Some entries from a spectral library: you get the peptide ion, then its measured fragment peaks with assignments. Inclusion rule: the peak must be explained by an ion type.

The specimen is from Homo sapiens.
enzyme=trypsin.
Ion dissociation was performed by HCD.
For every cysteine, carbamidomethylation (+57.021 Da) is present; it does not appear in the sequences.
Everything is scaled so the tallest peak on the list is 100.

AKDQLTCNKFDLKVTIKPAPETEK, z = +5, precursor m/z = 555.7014
    200.139 <14> [b2]
    258.145 <5> [y2-H2O]
    302.152 <25> [y5^2]
    377.203 <23> [y3]
    386.196 <18> [y7^2]
    443.223 <4> [b4]
    447.597 <4> [y12^3]
    450.241 <15> [y8^2]
    557.313 <19> [y10^2]
    585.283 <6> [y5-H2O]
    603.295 <78> [y5]
    606.842 <33> [y11^2]
    661.306 <23> [b11^2]
    674.334 <7> [y6]
    740.390 <6> [y19^3]
    771.387 <100> [y7]
    778.090 <6> [y20^3]
    899.478 <18> [y8]
Probability: 99%

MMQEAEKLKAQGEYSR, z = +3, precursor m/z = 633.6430
    175.119 <15> [y1]
    235.094 <62> [a2]
    262.151 <6> [y2]
    263.091 <9> [b2]
    391.146 <13> [b3]
    425.215 <9> [y3]
    546.278 <9> [y14^3]
    611.279 <38> [y5]
    690.368 <45> [y12^2]
    739.338 <29> [y6]
    754.891 <49> [y13^2]
    810.392 <100> [b14-H2O^2]
    818.913 <49> [y14^2]
    819.421 <68> [y14^2 M+1]
    884.439 <15> [y15^2]
    938.462 <16> [y8]
    1051.562 <15> [y9]
Probability: 99%

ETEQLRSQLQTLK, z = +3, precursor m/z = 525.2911
    129.102 <26> [y1-H2O]
    130.087 <19> [y1-NH3]
    147.113 <38> [y1]
    203.103 <14> [a2]
    213.087 <36> [b2-H2O]
    231.098 <8> [b2]
    240.098 <16> [internal-EQ-H2O]
    258.109 <10> [internal-EQ]
    260.197 <15> [y2]
    342.129 <18> [b3-H2O]
    359.157 <12> [internal-TEQ]
    361.244 <18> [y3]
    470.189 <13> [b4-H2O]
    471.292 <6> [y4-H2O]
    472.278 <11> [y4-NH3]
    478.780 <11> [y8-NH3^2]
    485.284 <7> [internal-QLRS]
    487.293 <70> [y8^2]
    489.304 <16> [y4]
    535.326 <10> [y9-NH3^2]
    543.835 <100> [y9^2]
    598.862 <7> [y10-H2O^2]
    599.353 <41> [y10-NH3^2]
    602.388 <24> [y5]
    607.865 <76> [y10^2]
    663.383 <36> [y11-H2O^2]
    672.388 <71> [y11^2]
    714.393 <10> [y12-NH3^2]
    722.913 <18> [y12^2]
    817.476 <15> [y7]
    954.463 <11> [b8-H2O]
Probability: 99%

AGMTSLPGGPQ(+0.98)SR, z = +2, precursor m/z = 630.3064
    215.085 <2> [internal-MT-H2O]
    233.096 <3> [internal-MT]
    260.107 <2> [b3]
    262.151 <3> [y2]
    272.106 <2> [internal-GMT-H2O]
    290.117 <3> [internal-GMT]
    333.160 <1> [a4]
    343.144 <3> [b4-H2O]
    350.177 <1> [y7^2]
    361.154 <4> [b4]
    430.175 <4> [b5-H2O]
    448.185 <3> [b5]
    488.244 <1> [y4]
    533.274 <3> [a6]
    543.260 <19> [b6-H2O]
    561.270 <6> [b6]
    602.288 <4> [y6]
    681.333 <1> [y7-H2O]
    699.344 <100> [y7]
    812.427 <7> [y8]
    899.460 <9> [y9]
    1000.506 <4> [y10]
Probability: 99%

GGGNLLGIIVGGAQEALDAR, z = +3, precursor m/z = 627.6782
    143.118 <6> [internal-LG-CO]
    171.113 <9> [internal-LG]
    175.119 <14> [y1]
    185.165 <28> [internal-IV-CO]
    186.087 <11> [internal-GGA]
    213.158 <6> [internal-IV]
    246.156 <100> [y2]
    258.110 <9> [internal-QE]
    284.197 <15> [internal-LLG]
    286.119 <10> [b4]
    342.176 <6> [internal-GGNL]
    361.183 <12> [y3]
    382.173 <14> [b5-NH3]
    474.264 <13> [y4]
    495.254 <8> [b6-NH3]
    545.300 <51> [y5]
    552.276 <9> [b7-NH3]
    665.363 <30> [b8-NH3]
    674.350 <43> [y6]
    682.393 <11> [b8]
    785.378 <13> [y7-NH3]
    802.405 <38> [y7]
    873.441 <8> [y8]
    930.461 <12> [y9]
    987.490 <99> [y10]
    1086.558 <33> [y11]
Probability: 99%